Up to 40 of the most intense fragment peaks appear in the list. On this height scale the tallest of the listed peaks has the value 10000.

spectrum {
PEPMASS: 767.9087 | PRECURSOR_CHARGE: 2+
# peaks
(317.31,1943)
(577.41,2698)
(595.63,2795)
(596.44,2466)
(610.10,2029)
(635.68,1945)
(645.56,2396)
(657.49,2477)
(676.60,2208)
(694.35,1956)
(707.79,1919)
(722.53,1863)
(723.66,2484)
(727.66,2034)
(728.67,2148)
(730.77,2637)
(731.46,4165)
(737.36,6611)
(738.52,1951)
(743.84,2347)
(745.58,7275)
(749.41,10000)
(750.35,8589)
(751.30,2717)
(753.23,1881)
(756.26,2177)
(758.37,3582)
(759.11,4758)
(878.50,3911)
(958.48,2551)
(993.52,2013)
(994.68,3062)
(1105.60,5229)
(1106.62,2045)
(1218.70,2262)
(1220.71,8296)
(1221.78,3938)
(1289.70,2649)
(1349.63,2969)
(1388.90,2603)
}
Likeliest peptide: (cam)-KEGGLDDSVFIAVK (confidence 75%) or K(cam)EGGLDDSVFIAVK (confidence 10%)
Protein's organism: Mus musculus | Neutral mass: 1533.803 Da
Peak identities for the first candidate:
317.31,y3 +AVK
577.41,y5 +FI
676.60,y6 +V
878.50,y8 +DS
993.52,y9 +D
1106.62,y10 +L
1220.71,y12 +GG
1349.63,y13 +E
657.49,b6
958.48,b9 +DSV
1105.60,b10 +F
1218.70,b11 +I
610.10,b11 2+
1289.70,b12 +A
645.56,b12 2+
1388.90,b13 +V
759.11,p-H2O 2+
1221.78,y12 13C

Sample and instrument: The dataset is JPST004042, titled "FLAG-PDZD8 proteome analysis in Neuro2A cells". Sample organism: Mus musculus. The study identifies proteins that bind PDZD8 in mouse Neuro2A cells. The FLAG-PDZD8 complex was immunopurified from cells stably expressing FLAG-PDZD8 or a control vector, separated by SDS-PAGE and analysed by shotgun proteomics; proteins found in the control were subtracted. FLAG immunoprecipitation from whole cell extracts, SDS-PAGE with silver staining, in-gel digestion implied, shotgun LC-MS/MS on an LTQ Orbitrap. The sample: strain: Neuro2A; material: cells; extract: anti-FLAG immunoprecipitate, SDS-PAGE separated. Protein digestion was performed with trypsin. Instrument: LTQ Orbitrap. MS2 resolution: low (0.5 m/z tolerance).